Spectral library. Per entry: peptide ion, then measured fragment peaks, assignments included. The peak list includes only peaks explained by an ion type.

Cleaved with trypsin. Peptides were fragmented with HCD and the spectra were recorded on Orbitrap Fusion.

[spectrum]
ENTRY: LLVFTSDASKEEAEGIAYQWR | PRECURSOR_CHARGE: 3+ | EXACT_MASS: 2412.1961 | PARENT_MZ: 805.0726
Ion m/z	norm. int. (%)	Ion
175.119	13	y1+
199.181	100	a2+
219.149	17	int(VF-CO)
227.175	94	b2+
235.108	11	int(AY)
247.145	11	int(VF)
326.244	19	b3+
344.170	12	y2-NH3+
361.199	17	y2+
363.167	10	int(AYQ)
489.256	11	y3+
652.321	43	y4+
723.357	78	y5+
740.368	10	y12++
783.881	9	y13++
784.388	15	y13++ M+1
819.404	15	y14++
836.437	13	y6+
876.911	9	y15++
893.463	61	y7+
920.428	22	y16++
970.954	32	y17++
1022.504	39	y8+
1044.486	58	y18++
1093.544	48	y9+
1094.021	26	y19++
1222.579	33	y10+
1351.625	43	y11+
1479.720	14	y12+
1566.750	16	y13+
P(correct): 99%